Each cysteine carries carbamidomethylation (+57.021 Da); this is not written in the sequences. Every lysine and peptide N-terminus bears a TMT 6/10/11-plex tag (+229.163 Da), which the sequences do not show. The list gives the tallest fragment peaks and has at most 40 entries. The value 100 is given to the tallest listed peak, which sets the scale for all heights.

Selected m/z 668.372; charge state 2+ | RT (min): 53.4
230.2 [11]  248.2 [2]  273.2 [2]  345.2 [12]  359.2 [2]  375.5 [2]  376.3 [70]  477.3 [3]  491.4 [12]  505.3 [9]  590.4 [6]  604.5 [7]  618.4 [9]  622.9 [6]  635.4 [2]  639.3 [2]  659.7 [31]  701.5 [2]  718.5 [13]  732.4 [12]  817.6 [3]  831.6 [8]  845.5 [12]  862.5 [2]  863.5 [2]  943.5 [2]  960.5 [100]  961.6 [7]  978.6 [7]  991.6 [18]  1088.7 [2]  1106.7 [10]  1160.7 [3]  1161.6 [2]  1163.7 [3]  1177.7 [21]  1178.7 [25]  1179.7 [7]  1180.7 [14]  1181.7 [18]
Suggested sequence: DCLNLDK
Estimated confidence: confident, 99%
Elemental formula: C51[13C]8H100N12[15N]2O18S; Cleavages seen: 6 of 6; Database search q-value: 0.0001; From protein: Receptor-type tyrosine-protein phosphatase C (PTPRC, P08575); Position in protein: 433-439; Precursor neutral mass: 1334.729 Da; Order not fixed by the main ion series: none
Ions assigned: 345.2 b1, 376.3 y1, 477.3 a2, 491.4 y2, 505.3 b2, 590.4 a3, 604.5 y3, 618.4 b3, 659.7 prec-H2O(2+), 701.5 y4-NH3, 718.5 y4, 732.4 b4, 817.6 a5, 831.6 y5, 845.5 b5, 943.5 b6-NH3, 960.5 b6, 961.6 b6 M+1, 991.6 y6

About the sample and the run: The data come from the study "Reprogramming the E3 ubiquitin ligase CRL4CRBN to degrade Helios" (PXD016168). The sample was obtained from Homo sapiens. Recorded for this sample: run type: fraction series; strain: Jurkat; material: cells; health: T-cell acute lymphoblastic leukemia cell line; time: 4 hours; tmt channels: vehicle (DMSO) x3, ALV1 1 µM, ALV2 1 µM; fraction: 11. The peptides result from digestion with trypsin. Setup: Orbitrap Fusion Lumos, CID. Low-resolution MS/MS; allow 0.5 m/z on fragment masses.